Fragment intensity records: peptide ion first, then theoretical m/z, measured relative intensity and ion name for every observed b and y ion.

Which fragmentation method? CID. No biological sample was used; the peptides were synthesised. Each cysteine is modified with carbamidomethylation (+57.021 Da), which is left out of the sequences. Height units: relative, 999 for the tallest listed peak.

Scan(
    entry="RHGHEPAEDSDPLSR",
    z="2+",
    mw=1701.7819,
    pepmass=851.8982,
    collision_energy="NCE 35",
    peak_mz=[472.2878,488.2477,587.3148,616.2579,617.2903,674.3468,705.3182,764.8424,773.8477,785.3801,789.3737,914.4227,1029.4497,1086.5062,1215.5488,1231.5087,1409.6292,1546.6881],
    rel_int=[879,30,10,20,90,160,10,10,40,10,30,50,250,110,20,999,30,20],
    label=["y4+","b4+","y5+","b11++","b5+","y6+","y13++","b14++","y14++","b7+","y7+","b8+","b9+","y10+","y11+","b11+","y13+","y14+"]
)

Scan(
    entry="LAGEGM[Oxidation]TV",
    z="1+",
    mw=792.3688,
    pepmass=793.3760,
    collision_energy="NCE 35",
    peak_mz=[242.1499,366.1693,371.1925,423.1908,428.2140,552.2334,575.2494,609.2549,676.2971,680.2920],
    rel_int=[10,50,50,80,70,50,360,999,430,120],
    label=["b3+","y3+","b4+","y4+","b5+","y5+","b6+","y6+","b7+","y7+"]
)

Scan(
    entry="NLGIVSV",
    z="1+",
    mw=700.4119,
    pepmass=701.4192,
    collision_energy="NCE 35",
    peak_mz=[228.1343,285.1557,304.1867,398.2398,417.2708,474.2922,497.3082,584.3402,587.3763],
    rel_int=[140,430,20,779,20,70,999,380,40],
    label=["b2+","b3+","y3+","b4+","y4+","y5+","b5+","b6+","y6+"]
)

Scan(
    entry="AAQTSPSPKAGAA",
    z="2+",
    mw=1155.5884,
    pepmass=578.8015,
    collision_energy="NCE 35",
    peak_mz=[271.1401,372.1878,459.2198,470.2484,498.7591,507.7644,514.2984,534.2776,543.2829,556.2725,601.3304,643.3046,698.3832,740.3574,785.4152,868.4523,886.4629,939.4894],
    rel_int=[20,50,420,20,70,70,90,290,30,50,30,50,999,10,110,30,80,20],
    label=["b3+","b4+","b5+","b10++","b11++","y11++","y6+","b12++","y12++","b6+","y7+","b7+","y8+","b8+","y9+","b9+","y10+","b10+"]
)

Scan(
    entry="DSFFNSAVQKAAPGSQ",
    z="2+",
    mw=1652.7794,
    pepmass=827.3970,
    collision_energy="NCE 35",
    peak_mz=[388.1827,459.2198,611.2460,658.3519,682.3357,698.2780,710.8464,726.3675,754.3624,769.3151,786.4105,868.3835,885.4789,956.5160,996.4421,1043.5480,1124.5371,1157.5909,1195.5742,1266.6113,1507.7175],
    rel_int=[529,60,10,60,20,20,10,10,170,60,80,40,60,30,40,30,20,20,100,999,20],
    label=["y4+","y5+","b5+","y7+","b13++","b6+","b14++","y14++","b15++","b7+","y8+","b8+","y9+","y10+","b9+","y11+","b10+","y12+","b11+","b12+","b15+"]
)

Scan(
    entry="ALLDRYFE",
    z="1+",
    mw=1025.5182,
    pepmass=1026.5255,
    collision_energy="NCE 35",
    peak_mz=[298.2125,413.2395,569.3406,614.2933,729.3203,732.4039,842.4043,879.4723,955.4883],
    rel_int=[20,50,360,999,60,170,40,400,40],
    label=["b3+","b4+","b5+","y4+","y5+","b6+","y6+","b7+","y7+"]
)

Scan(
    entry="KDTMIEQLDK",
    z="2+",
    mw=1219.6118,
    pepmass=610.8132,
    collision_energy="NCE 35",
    peak_mz=[244.1292,262.1397,345.1768,373.2082,375.2238,476.2173,480.2469,489.2522,503.2824,537.7604,546.7657,589.3014,632.3250,718.3440,745.4091,846.4026,876.4495,959.4866,977.4972,1074.5135,1092.5242],
    rel_int=[200,120,30,10,120,70,30,20,230,50,120,230,420,140,350,80,190,200,529,400,999],
    label=["b2+","y2+","b3+","y6++","y3+","b4+","b8++","y8++","y4+","b9++","y9++","b5+","y5+","b6+","y6+","b7+","y7+","b8+","y8+","b9+","y9+"]
)

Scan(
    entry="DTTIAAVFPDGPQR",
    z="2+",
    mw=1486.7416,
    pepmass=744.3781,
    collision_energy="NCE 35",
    peak_mz=[400.2303,431.2137,457.2518,458.2378,502.2508,529.2749,572.2787,573.2878,585.8170,636.3408,669.3315,672.3563,816.3999,819.4247,915.4683,916.4775,986.5054,1031.5044,1057.5425,1088.5259,1313.6372],
    rel_int=[10,20,60,20,60,10,30,130,10,80,839,420,999,330,260,110,190,10,210,10,20],
    label=["y3+","b4+","y4+","y8++","b5+","y10++","y5+","b6+","y11++","y12++","y6+","b7+","y7+","b8+","y8+","b9+","y9+","b10+","y10+","b11+","b13+"]
)

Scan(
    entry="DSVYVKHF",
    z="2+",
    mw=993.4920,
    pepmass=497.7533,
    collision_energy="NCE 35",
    peak_mz=[166.0863,203.0663,302.1347,303.1452,347.1896,396.7238,415.2138,431.2401,440.2398,465.1980,530.3085,564.2664,692.3614,693.3719,792.4403,829.4203],
    rel_int=[250,70,120,300,140,519,280,250,629,390,310,70,20,999,130,70],
    label=["y1+","b2+","b3+","y2+","y5++","y6++","b7++","y3+","y7++","b4+","y4+","b5+","b6+","y5+","y6+","b7+"]
)